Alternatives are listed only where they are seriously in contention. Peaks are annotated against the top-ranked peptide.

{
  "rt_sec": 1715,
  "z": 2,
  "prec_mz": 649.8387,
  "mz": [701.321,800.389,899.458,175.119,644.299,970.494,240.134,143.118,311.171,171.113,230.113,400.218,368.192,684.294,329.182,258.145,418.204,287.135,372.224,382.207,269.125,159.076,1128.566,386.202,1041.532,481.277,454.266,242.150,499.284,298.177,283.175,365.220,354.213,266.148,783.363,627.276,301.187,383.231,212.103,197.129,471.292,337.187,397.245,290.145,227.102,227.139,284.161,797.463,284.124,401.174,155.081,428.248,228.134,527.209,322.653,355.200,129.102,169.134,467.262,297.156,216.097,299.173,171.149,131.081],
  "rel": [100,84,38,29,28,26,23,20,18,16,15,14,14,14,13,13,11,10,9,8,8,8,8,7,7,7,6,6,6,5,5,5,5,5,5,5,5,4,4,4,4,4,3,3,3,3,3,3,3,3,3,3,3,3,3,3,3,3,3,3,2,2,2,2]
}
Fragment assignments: y1 +R (175.119), y2 +D (290.145), y3 +Q (418.204), y5 +PE (644.299), y6 +G (701.321), y7 +V (800.389), y8 +V (899.458), y9 +A (970.494), y10 +A (1041.532), y11 +S (1128.566), b2 +GL (171.113), b3 +S (258.145), b4 +A (329.182), b5 +A (400.218), b6 +V (499.284), y3-NH3 (401.174), y5-NH3 (627.276), y6-NH3 (684.294), y7-NH3 (783.363), b3-H2O (240.134), b4-H2O (311.171), b5-H2O (382.207), b6-H2O (481.277), a2 (143.118), a4 (301.187), a5 (372.224), a6 (471.292), internal SA-CO (131.081), internal GP (155.081), internal SA (159.076), internal SAA-H2O (212.103), internal PE (227.102), internal SAA (230.113), internal AAV (242.150), internal GPE (284.124)
Assignment: GLSAAVVGPEQDR [0.99]
Calculated mass: 1297.6626 Da
Precursor mass error: +0.2 ppm
Bond coverage: 10 of 12
Precursor neutral mass: 1297.663 Da
Stretches of unproven order: G1-L2, P9-E10

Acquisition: Sample details: run type: standard. Fragmentation type: HCD. Material: synthetic peptides.